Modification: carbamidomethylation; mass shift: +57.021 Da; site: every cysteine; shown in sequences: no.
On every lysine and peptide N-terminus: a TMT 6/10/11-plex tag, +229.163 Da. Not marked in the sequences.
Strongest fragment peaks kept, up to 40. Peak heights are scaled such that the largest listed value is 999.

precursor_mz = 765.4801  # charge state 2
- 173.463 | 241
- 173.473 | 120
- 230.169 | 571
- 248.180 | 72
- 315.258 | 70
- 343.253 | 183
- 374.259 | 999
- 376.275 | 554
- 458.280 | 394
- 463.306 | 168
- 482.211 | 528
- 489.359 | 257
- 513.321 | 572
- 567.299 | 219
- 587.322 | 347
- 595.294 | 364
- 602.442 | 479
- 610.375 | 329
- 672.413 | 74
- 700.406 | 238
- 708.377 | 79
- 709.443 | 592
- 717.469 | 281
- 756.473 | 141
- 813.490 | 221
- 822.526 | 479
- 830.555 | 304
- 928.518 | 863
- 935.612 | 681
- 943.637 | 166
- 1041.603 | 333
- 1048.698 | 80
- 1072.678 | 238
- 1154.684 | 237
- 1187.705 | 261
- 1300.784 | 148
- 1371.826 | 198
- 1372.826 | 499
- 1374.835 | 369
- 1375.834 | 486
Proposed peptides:
- LDEILDILK [99%]
Mods: only the fixed ones
Chemical formula: C65[13C]8H126N12[15N]2O20
Monoisotopic mass: 1528.9482 Da
Explained intensity: 46%
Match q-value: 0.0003
Source protein: proline--tRNA ligase (CTHT_0036140, G0S7A3)
Residues: 352-360
Annotation: tag ion (230.169); a1 (315.258); b1 (343.253); y1 (376.275); b2 (458.280); y2 (489.359); b3 (587.322); y3 (602.442); a4 (672.413); b4 (700.406); y4 (717.469); precursor-H2O(2+) (756.473); b5 (813.490); y5 (830.555); b6 (928.518); y6 (943.637); b7 (1041.603); y7 (1072.678); b8 (1154.684); y8 (1187.705)

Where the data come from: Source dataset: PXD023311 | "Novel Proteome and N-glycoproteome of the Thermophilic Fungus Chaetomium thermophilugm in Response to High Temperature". organism=Thermochaetoides thermophila. Sample details: strain: CGMCC 3.17990; material: mycelium; medium: CCM medium; time: 3 days growth; temperature: 30, 50 and 55 °C mixed in one TMT set; fraction: 7. The proteins were cleaved with trypsin. Instrument: Q Exactive Plus, HCD.